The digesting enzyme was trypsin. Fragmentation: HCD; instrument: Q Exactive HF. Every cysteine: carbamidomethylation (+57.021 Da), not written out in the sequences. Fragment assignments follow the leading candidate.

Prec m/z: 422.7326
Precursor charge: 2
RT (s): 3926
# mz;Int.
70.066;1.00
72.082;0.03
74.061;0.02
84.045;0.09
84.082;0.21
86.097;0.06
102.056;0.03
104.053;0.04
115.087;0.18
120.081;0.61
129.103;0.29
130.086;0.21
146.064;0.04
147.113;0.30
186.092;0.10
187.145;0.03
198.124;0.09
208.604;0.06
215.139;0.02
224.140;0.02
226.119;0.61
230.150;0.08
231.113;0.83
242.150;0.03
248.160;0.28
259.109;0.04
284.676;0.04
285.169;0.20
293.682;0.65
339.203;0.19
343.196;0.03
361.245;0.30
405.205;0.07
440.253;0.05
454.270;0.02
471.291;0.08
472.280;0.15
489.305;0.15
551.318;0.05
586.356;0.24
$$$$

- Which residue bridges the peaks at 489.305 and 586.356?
  A gap of 97.051 fits proline (P), residue mass 97.053.

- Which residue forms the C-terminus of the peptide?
  K, lysine.

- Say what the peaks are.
  y1 +K	147.113
y2 +T	248.160
y3 +L	361.245
y4 +Q	489.305
y5 +P	586.356
y5(2+)	293.682
b2 +[Gln->pyro-Glu]-QF	259.109
y1-H2O	129.103
y1-NH3	130.086
y2-H2O	230.150
y4-H2O	471.291
y4-NH3	472.280
y5-H2O(2+)	284.676
y5-NH3(2+)	285.169
a1	84.045
a2	231.113
internal-LT-CO	187.145
internal-PQ-CO	198.124
internal-LT	215.139
internal-PQ	226.119
internal-QL	242.150
internal-PQL	339.203
internal-QLT	343.196
internal-PQLT	440.253
P immonium	70.066
T immonium	74.061
K-NH3 immonium	84.082
L/I immonium	86.097
F immonium	120.081

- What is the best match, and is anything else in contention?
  {"[Gln->pyro-Glu]-QFPQLTK": "near certain"}

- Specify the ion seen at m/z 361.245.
  Peak m/z 361.245 -> y3: the last 3 residues (LTK), charge 1+.